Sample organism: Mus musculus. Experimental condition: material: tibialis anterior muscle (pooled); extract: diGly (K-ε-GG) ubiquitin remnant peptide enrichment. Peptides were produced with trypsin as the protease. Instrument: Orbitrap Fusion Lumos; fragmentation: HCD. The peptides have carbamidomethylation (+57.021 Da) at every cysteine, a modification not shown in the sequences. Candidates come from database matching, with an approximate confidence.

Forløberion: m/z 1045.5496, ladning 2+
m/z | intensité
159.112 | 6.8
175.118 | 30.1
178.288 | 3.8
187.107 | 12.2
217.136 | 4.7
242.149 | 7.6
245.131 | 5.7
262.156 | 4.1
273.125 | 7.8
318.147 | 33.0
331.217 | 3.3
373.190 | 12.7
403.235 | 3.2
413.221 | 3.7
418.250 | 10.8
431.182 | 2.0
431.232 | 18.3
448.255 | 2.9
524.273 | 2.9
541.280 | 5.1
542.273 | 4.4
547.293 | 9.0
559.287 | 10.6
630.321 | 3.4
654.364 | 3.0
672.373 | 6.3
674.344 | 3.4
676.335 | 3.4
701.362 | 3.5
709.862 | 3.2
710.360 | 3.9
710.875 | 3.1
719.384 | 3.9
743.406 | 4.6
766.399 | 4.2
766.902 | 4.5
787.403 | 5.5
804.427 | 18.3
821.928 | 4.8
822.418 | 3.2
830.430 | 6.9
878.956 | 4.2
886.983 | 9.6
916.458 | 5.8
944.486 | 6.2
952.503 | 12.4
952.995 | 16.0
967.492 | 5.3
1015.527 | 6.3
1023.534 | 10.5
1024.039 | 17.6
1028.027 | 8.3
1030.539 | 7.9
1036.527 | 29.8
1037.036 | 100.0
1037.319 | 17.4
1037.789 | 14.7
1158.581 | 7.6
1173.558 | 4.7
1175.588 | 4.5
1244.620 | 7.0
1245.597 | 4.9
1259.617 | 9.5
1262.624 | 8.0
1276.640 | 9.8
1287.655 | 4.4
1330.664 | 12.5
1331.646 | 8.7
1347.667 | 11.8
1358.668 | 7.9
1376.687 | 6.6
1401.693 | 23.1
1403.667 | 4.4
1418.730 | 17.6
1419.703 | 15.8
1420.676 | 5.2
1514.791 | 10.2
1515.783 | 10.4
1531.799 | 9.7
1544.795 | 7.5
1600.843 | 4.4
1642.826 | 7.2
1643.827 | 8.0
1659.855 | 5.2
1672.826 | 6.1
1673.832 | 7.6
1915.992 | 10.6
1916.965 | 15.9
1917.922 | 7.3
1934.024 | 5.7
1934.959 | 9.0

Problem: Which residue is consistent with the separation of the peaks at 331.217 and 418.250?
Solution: The interval measures 87.033 and matches serine (S), residue mass 87.032.

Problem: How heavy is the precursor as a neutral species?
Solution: 2089.085 Da, which is the difference m/z − 1.00728 multiplied by 2.

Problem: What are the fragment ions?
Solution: y1 +R 175.12; y2 +R 331.22; y3 +S 418.25; y4 +E 547.29; y5 +E 676.34; y6 +K 804.43; y9 +ELE 1175.59; y10 +T 1276.64; y11 +A 1347.67; y11++ 674.34; y12 +A 1418.73; y12++ 709.86; y13 +I 1531.80; y13++ 766.40; y14 +Q 1659.86; y14++ 830.43; y15++ +L 886.98; y16++ +M 952.50; b2 +SV 187.11; b3 +M 318.15; b4 +L 431.23; b5 +Q 559.29; b6 +I 672.37; b7 +A 743.41; b15 1672.83; b17 +SR 1915.99; y6-NH3 787.40; y9-NH3 1158.58; y10-NH3 1259.62; y10-NH3++ 630.32; y11-NH3 1330.66; y12-NH3 1401.69; y13-NH3 1514.79; y14-NH3 1642.83; y14-NH3++ 821.93; b4-H2O 413.22; b5-H2O 541.28; b6-H2O 654.36; a2 159.11; a4 403.24; prec-H2O++ 1036.53; prec-NH3++ 1037.04; int ML-CO 217.14; int LQ 242.15; int ML 245.13; int MLQ 373.19; y12++ isotope 710.36; y13++ isotope 766.90; y13-NH3 isotope 1515.78; y14-NH3 isotope 1643.83; b15 isotope 1673.83

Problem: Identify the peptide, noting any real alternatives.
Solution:
1) SVMLQIAATELEKEESRR, 99%

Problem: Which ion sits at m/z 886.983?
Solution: m/z 886.983, ion y15++, the last 15 residues (LQIAATELEKEESRR), charge 2+.